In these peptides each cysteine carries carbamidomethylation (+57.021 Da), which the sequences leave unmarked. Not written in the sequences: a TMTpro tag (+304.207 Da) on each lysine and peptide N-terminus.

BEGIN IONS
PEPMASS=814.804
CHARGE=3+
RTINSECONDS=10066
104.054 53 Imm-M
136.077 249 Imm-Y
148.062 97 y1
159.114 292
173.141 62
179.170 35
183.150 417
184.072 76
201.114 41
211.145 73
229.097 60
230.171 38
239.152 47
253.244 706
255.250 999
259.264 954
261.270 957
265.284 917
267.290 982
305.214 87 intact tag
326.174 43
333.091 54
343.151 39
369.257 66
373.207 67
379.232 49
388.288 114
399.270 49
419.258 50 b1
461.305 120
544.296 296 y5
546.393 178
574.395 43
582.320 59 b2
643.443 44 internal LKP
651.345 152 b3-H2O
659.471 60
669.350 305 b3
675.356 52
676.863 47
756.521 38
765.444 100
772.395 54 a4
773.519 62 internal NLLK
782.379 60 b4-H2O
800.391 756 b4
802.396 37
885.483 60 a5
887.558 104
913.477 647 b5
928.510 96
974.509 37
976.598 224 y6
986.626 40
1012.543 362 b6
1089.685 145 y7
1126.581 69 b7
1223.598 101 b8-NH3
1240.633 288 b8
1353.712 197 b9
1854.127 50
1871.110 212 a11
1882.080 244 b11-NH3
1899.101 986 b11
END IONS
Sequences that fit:
  NYSMIVNNLLKPISVE (confidence 99%)
Formula: C98[13C]14H186N22[15N]4O31S; Calculated mass: 2441.3849 Da; Explained intensity: 42%; Backbone bonds with an ion: 12 of 15; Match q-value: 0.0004; Taxon: Cricetulus griseus; Stretches of unproven order: P12-V15

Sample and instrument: Source organism: Cricetulus griseus. Protease used: trypsin. Instrument of acquisition: timsTOF Pro.